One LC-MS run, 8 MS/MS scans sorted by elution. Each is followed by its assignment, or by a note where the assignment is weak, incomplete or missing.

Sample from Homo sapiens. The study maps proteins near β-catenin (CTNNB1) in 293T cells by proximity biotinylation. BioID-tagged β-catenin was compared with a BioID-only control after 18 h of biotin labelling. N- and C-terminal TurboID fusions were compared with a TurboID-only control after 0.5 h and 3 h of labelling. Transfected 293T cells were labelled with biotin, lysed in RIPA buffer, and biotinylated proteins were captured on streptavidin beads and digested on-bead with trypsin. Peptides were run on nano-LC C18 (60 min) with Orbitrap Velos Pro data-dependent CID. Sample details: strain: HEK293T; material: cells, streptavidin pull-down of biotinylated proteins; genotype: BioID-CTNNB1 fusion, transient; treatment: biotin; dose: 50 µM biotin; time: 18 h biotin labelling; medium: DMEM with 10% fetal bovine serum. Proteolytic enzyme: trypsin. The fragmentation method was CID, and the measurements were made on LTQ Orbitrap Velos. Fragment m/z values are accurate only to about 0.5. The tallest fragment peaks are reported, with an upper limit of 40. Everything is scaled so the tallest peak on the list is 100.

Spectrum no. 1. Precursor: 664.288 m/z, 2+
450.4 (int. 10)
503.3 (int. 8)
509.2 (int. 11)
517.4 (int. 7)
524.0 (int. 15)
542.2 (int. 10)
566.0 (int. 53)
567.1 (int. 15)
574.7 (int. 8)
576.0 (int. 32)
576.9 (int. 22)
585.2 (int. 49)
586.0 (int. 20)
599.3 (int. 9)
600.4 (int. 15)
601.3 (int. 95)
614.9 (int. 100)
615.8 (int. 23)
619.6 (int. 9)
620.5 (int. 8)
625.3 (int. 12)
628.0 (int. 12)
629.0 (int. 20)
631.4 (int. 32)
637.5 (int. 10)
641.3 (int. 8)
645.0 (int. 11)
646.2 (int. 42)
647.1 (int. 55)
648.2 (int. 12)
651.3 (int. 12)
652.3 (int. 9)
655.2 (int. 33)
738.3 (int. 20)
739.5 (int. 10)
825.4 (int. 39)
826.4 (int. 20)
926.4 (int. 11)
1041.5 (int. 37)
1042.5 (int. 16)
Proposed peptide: ASQN[Deamidated]TSSSNSSTR
Certainty: 95%
Residues the ladder does not order: S8-N9, S10-R13
Interpreted peaks: y11 2+ at 585.2; y8 at 825.4; y10 at 1041.5; prec-H2O 2+ at 655.2; y7 at 738.3; y8 isotope at 826.4; y12 2+ at 629.0; y10 isotope at 1042.5; y6 at 651.3; y9 at 926.4; y4 at 450.4; y7 isotope at 739.5; b5 at 503.3

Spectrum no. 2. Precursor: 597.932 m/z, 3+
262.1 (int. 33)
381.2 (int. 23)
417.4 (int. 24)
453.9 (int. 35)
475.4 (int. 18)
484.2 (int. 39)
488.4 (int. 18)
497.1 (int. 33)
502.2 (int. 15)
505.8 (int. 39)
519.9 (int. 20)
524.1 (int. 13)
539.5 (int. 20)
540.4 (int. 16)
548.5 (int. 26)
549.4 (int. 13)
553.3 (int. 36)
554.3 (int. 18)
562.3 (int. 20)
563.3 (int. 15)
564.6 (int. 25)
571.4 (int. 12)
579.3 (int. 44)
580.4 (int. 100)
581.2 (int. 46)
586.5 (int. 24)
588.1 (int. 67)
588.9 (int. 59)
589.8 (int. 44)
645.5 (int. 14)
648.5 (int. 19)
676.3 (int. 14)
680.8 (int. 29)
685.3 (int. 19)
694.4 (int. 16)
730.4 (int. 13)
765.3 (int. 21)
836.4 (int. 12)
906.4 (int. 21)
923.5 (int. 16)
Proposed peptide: none found

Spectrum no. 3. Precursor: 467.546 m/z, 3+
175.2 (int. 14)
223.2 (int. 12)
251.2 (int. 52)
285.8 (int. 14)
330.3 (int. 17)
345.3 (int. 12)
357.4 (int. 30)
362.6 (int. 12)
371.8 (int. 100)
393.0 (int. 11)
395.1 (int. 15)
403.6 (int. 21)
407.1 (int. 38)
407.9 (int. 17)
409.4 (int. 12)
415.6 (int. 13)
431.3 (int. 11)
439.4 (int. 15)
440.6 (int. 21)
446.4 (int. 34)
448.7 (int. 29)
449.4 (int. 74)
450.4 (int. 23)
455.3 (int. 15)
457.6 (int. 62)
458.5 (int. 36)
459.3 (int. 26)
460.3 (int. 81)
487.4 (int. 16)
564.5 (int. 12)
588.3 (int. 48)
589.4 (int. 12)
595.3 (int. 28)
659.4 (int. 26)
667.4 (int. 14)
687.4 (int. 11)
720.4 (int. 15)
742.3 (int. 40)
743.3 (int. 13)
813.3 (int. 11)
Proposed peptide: HQEAEM[Oxidation]AQN[Deamidated]AVR
Certainty: 90%
Next best: HQEAEM[Oxidation]AQ[Deamidated]NAVR (10%)
Residues the ladder does not order: H1-E3, A4-E5
Interpreted peaks (top candidate): b6 2+ at 371.8; y4 at 460.3; y5 at 588.3; b6 at 742.3; b7 2+ at 407.1; b5 at 595.3; y6 at 659.4; y7 2+ at 403.6; y6 2+ at 330.3; b3 at 395.1; y1 at 175.2; b6 isotope at 743.3; b10 2+ at 564.5; y3 at 345.3; y5 isotope at 589.4; b6-H2O 2+ at 362.6; b7 at 813.3

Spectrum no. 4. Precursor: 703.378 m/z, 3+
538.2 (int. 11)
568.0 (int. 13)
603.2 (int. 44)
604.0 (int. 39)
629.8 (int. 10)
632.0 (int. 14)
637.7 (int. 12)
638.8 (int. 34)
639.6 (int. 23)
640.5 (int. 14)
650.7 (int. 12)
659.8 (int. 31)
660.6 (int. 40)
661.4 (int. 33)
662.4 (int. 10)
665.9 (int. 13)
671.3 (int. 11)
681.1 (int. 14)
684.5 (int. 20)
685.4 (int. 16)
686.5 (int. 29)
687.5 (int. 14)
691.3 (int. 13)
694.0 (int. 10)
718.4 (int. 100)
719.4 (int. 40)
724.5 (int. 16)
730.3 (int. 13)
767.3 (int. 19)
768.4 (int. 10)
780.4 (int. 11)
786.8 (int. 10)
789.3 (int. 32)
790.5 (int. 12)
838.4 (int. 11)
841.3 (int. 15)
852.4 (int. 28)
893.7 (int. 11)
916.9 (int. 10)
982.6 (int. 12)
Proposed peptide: QVHLLLDMLAAIAGPENSSK isolated at M+1
Certainty: 65%
Interpreted peaks: y7 at 718.4; b11 2+ at 603.2; y7 isotope at 719.4; y8 at 789.3; b12 2+ at 659.8; b6-H2O or b13-H2O 2+ at 686.5; b10 2+ at 568.0; y8 isotope at 790.5

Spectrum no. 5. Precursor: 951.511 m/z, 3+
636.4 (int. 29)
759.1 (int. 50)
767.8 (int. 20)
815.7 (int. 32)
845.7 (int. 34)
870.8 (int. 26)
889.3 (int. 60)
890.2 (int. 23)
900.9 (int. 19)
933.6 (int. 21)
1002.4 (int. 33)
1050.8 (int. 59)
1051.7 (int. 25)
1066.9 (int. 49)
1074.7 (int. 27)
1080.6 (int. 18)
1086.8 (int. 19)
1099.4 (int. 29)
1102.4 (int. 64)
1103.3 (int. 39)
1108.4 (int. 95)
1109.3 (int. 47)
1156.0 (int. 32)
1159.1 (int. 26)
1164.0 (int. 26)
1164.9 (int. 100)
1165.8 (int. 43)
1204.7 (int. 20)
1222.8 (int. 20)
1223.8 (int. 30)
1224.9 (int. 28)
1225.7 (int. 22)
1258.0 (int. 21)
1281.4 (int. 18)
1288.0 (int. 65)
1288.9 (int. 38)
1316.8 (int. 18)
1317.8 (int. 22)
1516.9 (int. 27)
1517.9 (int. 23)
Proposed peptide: not identified

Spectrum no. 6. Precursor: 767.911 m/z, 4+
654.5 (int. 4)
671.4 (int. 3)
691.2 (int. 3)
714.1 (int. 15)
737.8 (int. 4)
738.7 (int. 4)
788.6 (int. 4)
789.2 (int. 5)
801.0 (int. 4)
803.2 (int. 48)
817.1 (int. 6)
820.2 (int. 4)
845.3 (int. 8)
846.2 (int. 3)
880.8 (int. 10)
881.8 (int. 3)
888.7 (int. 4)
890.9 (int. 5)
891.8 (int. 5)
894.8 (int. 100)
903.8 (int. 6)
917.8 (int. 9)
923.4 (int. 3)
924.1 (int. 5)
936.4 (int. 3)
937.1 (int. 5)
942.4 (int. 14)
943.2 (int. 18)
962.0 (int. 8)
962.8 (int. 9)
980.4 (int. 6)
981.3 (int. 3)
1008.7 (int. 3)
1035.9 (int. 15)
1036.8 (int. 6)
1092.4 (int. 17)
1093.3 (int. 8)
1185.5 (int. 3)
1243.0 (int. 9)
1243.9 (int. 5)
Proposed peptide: MLGSPVDSVLFYAITTLHN[Deamidated]LLLHQEGAK
Certainty: 75%
Next best: MLGSPVDSVLFYAITTLHNLLLHQ[Deamidated]EGAK (10%)
Interpreted peaks (top candidate): y19 2+ at 1092.4; y18 2+ at 1035.9; y26 3+ at 942.4; y16 2+ at 880.8; y22 2+ at 1243.0; y15 2+ at 845.3; y17 2+ at 962.0; y14 2+ at 788.6; y9 at 1008.7

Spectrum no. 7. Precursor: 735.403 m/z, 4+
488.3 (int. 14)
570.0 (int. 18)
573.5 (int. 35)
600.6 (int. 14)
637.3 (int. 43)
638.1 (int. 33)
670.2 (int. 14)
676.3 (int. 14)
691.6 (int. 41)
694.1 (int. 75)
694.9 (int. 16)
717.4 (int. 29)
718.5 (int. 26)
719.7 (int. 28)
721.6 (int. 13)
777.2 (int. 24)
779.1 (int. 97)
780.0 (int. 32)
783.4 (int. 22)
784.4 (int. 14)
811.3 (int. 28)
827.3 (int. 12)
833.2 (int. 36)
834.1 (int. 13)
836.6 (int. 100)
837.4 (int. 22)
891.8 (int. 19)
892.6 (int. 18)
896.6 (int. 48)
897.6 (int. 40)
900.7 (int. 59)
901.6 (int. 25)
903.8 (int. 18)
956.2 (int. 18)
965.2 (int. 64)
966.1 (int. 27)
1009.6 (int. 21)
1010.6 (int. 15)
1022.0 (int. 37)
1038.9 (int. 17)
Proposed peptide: GIDKQGALLLEQDGIIKPWMGGEISLR isolated at M+1
Certainty: 65%
Next best: GIDKQGALLLEQ[Deamidated]DGIIKPWMGGEISLR (20%)
Interpreted peaks (top candidate): y15 2+ at 836.6; y14 2+ at 779.1; y12 2+ at 694.1; y17 2+ at 965.2; y16 2+ at 900.7; b9 at 896.6; b13 2+ at 691.6; b16 2+ at 833.2; y10 2+ at 573.5; b8 at 783.4; b10 at 1009.6; b11 2+ at 570.0; b19 2+ at 1038.9; b10 isotope at 1010.6; y4 at 488.3; b7 at 670.2; b8 isotope at 784.4

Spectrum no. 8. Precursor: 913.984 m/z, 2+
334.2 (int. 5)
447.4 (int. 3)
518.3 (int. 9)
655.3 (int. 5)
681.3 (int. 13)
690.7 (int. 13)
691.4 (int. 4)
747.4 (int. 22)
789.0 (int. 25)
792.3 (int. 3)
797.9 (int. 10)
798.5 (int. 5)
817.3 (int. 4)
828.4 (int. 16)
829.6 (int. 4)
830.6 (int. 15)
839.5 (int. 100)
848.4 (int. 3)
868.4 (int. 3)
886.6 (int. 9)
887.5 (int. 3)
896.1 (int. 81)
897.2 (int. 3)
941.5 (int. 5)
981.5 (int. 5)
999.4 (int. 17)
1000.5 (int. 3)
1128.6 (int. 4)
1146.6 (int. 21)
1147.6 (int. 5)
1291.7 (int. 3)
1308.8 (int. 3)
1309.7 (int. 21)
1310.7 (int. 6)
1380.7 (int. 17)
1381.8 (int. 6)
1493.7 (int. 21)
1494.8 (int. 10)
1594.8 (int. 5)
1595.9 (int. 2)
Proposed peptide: MLGSPVDSVLFYAITTL
Certainty: 90%
Residues the ladder does not order: M1-V9, T16-L17
Interpreted peaks: y16-H2O 2+ at 839.5; b14 at 1493.7; b11 at 1146.6; b12 at 1309.7; b13 at 1380.7; b10 at 999.4; y7 at 828.4; y6 at 681.3; b14 isotope at 1494.8; b9 at 886.6; y5 at 518.3; b13 isotope at 1381.8; b12 isotope at 1310.7; b11 isotope at 1147.6; b10-H2O at 981.5; b15 at 1594.8; y3 at 334.2; y8 at 941.5; y7 isotope at 829.6; b11-H2O at 1128.6; y4 at 447.4; b9-H2O at 868.4; b10 isotope at 1000.5; b12-H2O at 1291.7; b9 isotope at 887.5; b15 isotope at 1595.9